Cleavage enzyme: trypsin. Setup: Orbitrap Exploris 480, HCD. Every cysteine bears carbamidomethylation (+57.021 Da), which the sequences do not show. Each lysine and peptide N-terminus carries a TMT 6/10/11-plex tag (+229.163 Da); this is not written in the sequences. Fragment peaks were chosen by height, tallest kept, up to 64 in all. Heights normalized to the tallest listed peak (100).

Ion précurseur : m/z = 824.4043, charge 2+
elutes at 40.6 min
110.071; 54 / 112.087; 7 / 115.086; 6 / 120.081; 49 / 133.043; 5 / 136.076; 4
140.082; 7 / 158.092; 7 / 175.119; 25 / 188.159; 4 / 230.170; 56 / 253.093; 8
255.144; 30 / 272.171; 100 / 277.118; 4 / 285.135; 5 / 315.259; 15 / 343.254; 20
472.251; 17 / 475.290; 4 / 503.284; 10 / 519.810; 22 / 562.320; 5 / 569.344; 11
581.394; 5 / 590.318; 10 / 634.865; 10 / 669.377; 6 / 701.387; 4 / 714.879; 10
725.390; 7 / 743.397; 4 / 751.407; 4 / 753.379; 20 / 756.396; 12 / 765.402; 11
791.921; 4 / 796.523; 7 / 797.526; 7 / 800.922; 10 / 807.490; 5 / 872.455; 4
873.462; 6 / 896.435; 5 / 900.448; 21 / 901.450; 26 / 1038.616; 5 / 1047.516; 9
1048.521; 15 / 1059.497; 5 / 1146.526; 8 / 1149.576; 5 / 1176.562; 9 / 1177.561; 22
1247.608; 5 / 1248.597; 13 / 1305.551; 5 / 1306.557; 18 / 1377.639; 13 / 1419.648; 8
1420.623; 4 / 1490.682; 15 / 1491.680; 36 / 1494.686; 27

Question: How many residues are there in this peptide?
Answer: Residue count: 11.

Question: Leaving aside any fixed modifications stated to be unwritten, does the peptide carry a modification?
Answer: Negative.

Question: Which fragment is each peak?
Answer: 175.119 = y1 +R, 272.171 = y2 +P, 472.251 = y4 +AE, 1305.551 = y10, 343.254 = b1 +L, 503.284 = b2 +C, 590.318 = b3 +S, 753.379 = b4 +Y, 900.448 = b5 +F, 1047.516 = b6 +F, 1176.562 = b7 +E, 158.092 = y1-NH3, 255.144 = y2-NH3, 315.259 = a1, 475.290 = a2, 562.320 = a3, 872.455 = a5, 277.118 = FE internal, 112.087 = imm(R-NH3), 120.081 = imm(F), 133.043 = imm(C(cam)), 136.076 = imm(Y), 230.170 = intact tag

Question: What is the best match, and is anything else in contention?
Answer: LCSYFFEAEPR
Probability: 99%

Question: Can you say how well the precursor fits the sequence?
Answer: Calc. m/z 824.4056, error -1.5 ppm.

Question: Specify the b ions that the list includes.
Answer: b1, b2, b3, b4, b5, b6 and b7.